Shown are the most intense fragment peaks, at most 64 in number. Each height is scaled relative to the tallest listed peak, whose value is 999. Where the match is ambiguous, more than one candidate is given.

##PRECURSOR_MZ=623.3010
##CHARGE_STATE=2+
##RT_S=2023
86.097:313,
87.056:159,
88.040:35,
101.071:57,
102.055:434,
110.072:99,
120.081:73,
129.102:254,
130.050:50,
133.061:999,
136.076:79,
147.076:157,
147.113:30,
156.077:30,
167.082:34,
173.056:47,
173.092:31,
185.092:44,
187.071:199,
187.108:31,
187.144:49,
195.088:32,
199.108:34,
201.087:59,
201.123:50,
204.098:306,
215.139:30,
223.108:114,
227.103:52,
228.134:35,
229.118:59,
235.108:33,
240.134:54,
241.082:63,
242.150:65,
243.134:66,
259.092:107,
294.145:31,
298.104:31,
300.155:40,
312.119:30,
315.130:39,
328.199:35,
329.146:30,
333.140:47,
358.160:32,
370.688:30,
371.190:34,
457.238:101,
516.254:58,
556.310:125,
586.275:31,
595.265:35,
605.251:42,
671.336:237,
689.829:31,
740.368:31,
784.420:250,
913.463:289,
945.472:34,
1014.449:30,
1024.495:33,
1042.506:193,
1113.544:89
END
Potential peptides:
* KQAEVDLEEAN (prob. 99%)
Precursor mass error: -0.8 ppm
Explained intensity: 72%
Protein's organism: Caenorhabditis elegans
Peptide ends: one end was not made by the enzyme
Peak assignments:
133.06  y1
102.06  imm E
86.10  imm L/I
204.10  y2
913.46  b8
784.42  b7
671.34  b6
187.07  y2-NH3
1042.51  b9
87.06  imm N
556.31  b5
259.09  int EE
457.24  b4
1113.54  b10
243.13  int LE
241.08  int EE-H2O
201.09  int AE
229.12  int EV
101.07  imm Q
240.13  b2-NH3
201.12  int EV-CO
333.14  y3
300.16  int AEV
315.13  y3-H2O
328.20  b3
88.04  imm D
1024.50  b9-H2O
358.16  int DLE
173.09  int AE-CO
329.15  int QAE
215.14  int LE-CO

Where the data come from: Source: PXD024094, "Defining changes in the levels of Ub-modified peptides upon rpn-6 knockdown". Species of origin: Caenorhabditis elegans. Worms lysed in urea, trypsin digested, diGly (K-ε-GG) antibody enrichment of Ub-peptides, C18 StageTip cleanup, label-free LC-MS/MS on Q Exactive Plus. Sample details: material: whole worms; genotype: wild type; time: day 5 of adulthood; extract: diGly (K-ε-GG) peptide enrichment; treatment: vector RNAi (control). Digestion: trypsin. The data were collected using HCD fragmentation.